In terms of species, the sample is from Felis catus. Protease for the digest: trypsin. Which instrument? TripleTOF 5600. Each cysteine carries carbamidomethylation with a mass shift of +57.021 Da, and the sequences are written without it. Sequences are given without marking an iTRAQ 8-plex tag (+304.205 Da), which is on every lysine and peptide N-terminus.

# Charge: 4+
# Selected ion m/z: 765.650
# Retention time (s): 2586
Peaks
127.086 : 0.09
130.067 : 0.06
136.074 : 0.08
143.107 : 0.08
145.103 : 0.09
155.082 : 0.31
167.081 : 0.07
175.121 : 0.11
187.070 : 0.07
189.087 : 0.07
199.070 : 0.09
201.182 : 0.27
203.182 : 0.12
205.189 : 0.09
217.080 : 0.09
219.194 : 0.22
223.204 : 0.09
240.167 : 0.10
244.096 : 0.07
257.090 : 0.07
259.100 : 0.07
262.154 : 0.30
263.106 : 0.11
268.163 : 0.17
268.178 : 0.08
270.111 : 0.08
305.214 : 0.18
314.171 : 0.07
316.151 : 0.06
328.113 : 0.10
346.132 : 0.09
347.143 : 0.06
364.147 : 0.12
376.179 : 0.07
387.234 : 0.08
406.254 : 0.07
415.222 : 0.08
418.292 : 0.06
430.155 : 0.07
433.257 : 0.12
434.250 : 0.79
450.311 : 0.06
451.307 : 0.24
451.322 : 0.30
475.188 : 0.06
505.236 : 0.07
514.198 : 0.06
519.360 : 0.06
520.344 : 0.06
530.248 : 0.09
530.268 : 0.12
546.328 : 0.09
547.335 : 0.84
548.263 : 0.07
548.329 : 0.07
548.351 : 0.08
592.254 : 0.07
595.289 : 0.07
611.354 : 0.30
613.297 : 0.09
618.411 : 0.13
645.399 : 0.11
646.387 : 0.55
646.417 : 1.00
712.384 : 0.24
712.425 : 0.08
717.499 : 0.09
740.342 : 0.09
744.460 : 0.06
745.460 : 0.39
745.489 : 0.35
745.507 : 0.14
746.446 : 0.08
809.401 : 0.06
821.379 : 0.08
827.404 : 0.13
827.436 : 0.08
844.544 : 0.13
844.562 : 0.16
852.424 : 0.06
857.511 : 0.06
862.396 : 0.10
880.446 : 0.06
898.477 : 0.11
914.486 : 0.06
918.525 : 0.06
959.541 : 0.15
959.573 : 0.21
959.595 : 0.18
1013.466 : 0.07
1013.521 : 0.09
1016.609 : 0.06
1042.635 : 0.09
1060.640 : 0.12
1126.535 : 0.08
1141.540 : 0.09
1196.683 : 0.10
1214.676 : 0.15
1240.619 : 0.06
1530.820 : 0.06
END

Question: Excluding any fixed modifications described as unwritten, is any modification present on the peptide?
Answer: Modifications to report: none.

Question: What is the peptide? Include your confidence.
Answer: EIVVVDTPGIFDTEVQDADTCK (99%)

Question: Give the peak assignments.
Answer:
451.322  y1
611.354  y2
712.384  y3
827.436  y4
898.477  y5
1141.540  y7
1240.619  y8
434.250  b1
547.335  b2
646.417  b3
745.489  b4
844.544  b5
959.573  b6
1214.676  b9
809.401  y4-H2O
880.446  y5-H2O
1196.683  b9-H2O
406.254  a1
618.411  a3
314.171  internal-VVD
316.151  internal-VDT
415.222  internal-VVDT
430.155  internal-QDAD
305.214  tag ion

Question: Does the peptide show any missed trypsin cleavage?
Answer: No.

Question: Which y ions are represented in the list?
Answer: y1, y2, y3, y4, y5, y7 and y8.